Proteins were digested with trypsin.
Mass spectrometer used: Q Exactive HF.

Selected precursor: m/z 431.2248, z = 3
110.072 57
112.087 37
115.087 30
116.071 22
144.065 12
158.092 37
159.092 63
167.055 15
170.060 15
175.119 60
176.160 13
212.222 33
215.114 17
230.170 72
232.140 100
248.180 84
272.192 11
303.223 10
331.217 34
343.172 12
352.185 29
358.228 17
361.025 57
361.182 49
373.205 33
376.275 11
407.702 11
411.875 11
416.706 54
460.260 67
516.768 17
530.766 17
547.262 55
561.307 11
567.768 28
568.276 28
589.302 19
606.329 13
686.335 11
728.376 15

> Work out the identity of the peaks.
175.119 is y1 +R, 232.140 is y2 +G, 361.182 is y3 +E, 547.262 is y4 +W, 352.185 is y5^2 +R, 416.706 is y6^2 +E, 331.217 is b1 +[TMT6plex]-T, 460.260 is b2 +E, 589.302 is b3 +E, 373.205 is b4^2 +R, 530.766 is b6^2 +WE, 158.092 is y1-NH3, 215.114 is y2-NH3, 343.172 is y3-H2O, 686.335 is y5-NH3, 407.702 is y6-H2O^2, 728.376 is b4-NH3, 303.223 is a1, 561.307 is a3, 112.087 is Imm-R-NH3, 159.092 is Imm-W, 230.170 is whole tag

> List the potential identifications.
[TMT6plex]-TEERWEGR
Chance of being right: 0.99

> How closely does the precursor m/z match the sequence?
Against the calculated m/z of 431.2246, the error is +0.5 ppm.

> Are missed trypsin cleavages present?
1 left uncut: after R4.